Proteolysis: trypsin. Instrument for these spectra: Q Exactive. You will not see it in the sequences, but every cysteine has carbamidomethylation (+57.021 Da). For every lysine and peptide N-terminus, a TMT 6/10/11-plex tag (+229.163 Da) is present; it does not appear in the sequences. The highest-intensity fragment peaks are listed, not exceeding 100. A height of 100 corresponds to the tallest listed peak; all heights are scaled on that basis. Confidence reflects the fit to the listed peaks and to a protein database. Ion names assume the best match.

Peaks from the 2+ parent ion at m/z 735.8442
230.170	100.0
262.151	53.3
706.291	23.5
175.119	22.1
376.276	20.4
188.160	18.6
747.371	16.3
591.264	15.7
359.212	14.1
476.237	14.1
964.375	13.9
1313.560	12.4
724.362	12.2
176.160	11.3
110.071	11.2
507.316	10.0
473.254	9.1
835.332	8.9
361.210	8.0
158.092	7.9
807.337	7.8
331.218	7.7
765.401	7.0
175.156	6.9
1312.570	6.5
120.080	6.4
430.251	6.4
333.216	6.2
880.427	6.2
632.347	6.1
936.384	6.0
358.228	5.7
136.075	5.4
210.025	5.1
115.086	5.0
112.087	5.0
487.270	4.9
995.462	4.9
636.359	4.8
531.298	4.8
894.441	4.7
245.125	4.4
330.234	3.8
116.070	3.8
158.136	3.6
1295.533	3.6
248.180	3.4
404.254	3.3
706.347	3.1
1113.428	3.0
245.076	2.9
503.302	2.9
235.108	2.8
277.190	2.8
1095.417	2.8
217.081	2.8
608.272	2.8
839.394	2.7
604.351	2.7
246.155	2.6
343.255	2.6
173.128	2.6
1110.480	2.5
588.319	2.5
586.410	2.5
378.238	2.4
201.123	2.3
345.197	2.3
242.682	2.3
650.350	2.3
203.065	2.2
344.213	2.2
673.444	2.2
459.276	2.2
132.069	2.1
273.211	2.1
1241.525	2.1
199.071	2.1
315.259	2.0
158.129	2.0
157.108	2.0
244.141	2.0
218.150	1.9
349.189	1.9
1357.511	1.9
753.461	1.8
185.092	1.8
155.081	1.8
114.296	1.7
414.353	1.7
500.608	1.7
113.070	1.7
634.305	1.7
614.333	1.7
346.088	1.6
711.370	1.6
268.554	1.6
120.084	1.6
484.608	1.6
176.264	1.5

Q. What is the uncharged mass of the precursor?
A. 1469.674 Da, from (m/z − 1.00728) × 2.

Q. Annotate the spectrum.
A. y1 +K = 376.28, y2 +M = 507.32, y3 +E = 636.36, y4 +E = 765.40, y5 +D = 880.43, y6 +D = 995.46, y7 +D = 1110.48, b1 +M = 361.21, b2 +D = 476.24, b3 +D = 591.26, b4 +D = 706.29, b5 +E = 835.33, b6 +E = 964.38, b7 +M = 1095.42, a1 = 333.22, a5 = 807.34, a6 = 936.38, internal DDD = 346.09, tag ion = 230.17

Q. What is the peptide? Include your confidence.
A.
* MDDDEEMK - 0.99

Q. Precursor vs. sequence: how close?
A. The theoretical m/z is 735.8465, which gives an error of -3.1 ppm.

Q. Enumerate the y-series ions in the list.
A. y1, y2, y3, y4, y5, y6 and y7.